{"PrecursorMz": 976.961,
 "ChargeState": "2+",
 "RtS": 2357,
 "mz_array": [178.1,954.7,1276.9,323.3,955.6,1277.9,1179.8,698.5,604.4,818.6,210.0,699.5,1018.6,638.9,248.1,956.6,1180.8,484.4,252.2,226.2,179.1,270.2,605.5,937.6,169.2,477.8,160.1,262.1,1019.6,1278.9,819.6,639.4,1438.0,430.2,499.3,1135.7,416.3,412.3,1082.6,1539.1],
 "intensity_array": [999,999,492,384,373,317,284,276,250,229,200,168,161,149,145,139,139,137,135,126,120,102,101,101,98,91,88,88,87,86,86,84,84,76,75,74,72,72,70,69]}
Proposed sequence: SC(cam)PATC(cam)PPKPPTC(cam)APGVR
ID confidence: probable
Other possibilities: none close
Calculated mass: 1951.9067 Da | Share of listed intensity explained: 41% | Measured neutral mass: 1951.907 Da | Peptide ends: one end was not made by the enzyme | Residues whose order the peaks leave open: S1-C2, P3-A4, T5-C6, P10-R18
Matched peaks: b2 (248.1), b4 (416.3), y9++ (477.8), y12++ or b12-H2O++ (638.9), y9-NH3 (937.6), y9 (954.7), y9 isotope (955.6), y10 (1082.6), y11 (1179.8), y11 isotope (1180.8), y12 (1276.9), y12 isotope (1277.9)

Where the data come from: Proteolysis was carried out with trypsin. MS/MS fragmentation: HCD. MS2 resolution: low (0.5 m/z tolerance).